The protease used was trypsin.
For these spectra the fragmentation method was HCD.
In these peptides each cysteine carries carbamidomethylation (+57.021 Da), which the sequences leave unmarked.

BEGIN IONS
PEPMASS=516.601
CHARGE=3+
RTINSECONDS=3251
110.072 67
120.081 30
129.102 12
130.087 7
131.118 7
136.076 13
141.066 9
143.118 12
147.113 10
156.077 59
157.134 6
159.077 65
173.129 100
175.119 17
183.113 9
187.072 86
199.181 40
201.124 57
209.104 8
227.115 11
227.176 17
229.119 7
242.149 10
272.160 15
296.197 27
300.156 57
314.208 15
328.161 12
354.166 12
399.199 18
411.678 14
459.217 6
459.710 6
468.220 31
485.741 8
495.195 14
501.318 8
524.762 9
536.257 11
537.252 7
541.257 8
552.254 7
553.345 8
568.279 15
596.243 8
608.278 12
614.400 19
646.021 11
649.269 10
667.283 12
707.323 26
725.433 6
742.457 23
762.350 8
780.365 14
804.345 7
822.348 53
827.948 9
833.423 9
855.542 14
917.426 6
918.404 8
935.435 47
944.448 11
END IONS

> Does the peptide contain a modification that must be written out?
Yes. Modification entry: deamidation on N8.

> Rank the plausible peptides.
DALLSIIN[Deamidated]GNHATAH (0.99)

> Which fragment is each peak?
imm(H): 110.072
y1: 156.077
a2: 159.077
int LS-CO: 173.129
int LS-H2O: 183.113
b2: 187.072
int LL-CO: 199.181
int LS: 201.124
y2-H2O: 209.104
y2: 227.115
int LL: 227.176
int IN[Deamidated]: 229.119
a3: 272.160
int LLS-H2O: 296.197
b3: 300.156
int LLS: 314.208
y3: 328.161
y7(2+): 354.166
y4: 399.199
y8(2+): 411.678
y9-H2O(2+): 459.217
y9-NH3(2+): 459.710
y9(2+): 468.220
y10(2+): 524.762
y5: 536.257
y11(2+): 568.279
y7: 707.323
y8-H2O: 804.345
y8: 822.348
y9-H2O: 917.426
y9-NH3: 918.404
y9: 935.435

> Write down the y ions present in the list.
y1, y2, y3, y4, y5, y7, y8, y9, y10 and y11.

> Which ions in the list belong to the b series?
b2 and b3.